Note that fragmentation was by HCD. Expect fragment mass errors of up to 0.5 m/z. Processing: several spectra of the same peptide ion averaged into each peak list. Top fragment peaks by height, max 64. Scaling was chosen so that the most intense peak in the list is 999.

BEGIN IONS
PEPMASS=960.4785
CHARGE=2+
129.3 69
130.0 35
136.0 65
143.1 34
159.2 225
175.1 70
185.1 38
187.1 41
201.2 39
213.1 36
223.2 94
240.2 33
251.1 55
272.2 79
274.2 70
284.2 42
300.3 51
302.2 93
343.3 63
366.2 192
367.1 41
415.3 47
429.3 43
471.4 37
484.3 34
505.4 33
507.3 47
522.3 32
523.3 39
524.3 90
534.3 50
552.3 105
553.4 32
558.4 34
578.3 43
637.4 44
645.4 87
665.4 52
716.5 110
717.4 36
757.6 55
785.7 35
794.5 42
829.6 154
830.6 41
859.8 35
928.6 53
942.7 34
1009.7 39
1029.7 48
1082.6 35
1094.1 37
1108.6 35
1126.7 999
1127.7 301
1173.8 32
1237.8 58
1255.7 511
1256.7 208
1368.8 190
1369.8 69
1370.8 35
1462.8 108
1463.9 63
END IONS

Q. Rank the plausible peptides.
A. SYDWIEPTVLASSQPAR
Estimated confidence: near certain, 99%

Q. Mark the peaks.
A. 1126.7 = y11 | 1255.7 = y12 | 1127.7 = y11 M+1 | 159.2 = immonium W | 1256.7 = y12 M+1 | 366.2 = b3 | 1368.8 = y13 | 829.6 = y8 | 716.5 = y7 | 552.3 = b4 | 223.2 = a2 | 524.3 = a4 | 645.4 = y6 | 175.1 = y1 | 1369.8 = y13 M+1 | 136.0 = immonium Y | 343.3 = y3 | 1237.8 = y12-H2O | 251.1 = b2 | 928.6 = y9 | 665.4 = b5 | 534.3 = b4-H2O | 1029.7 = y10 | 415.3 = y8++ | 637.4 = a5 | 794.5 = b6 | 830.6 = y8 M+1 | 367.1 = b3 M+1 | 471.4 = y4 | 717.4 = y7 M+1 | 1108.6 = y11-H2O | 558.4 = y5 | 553.4 = b4 M+1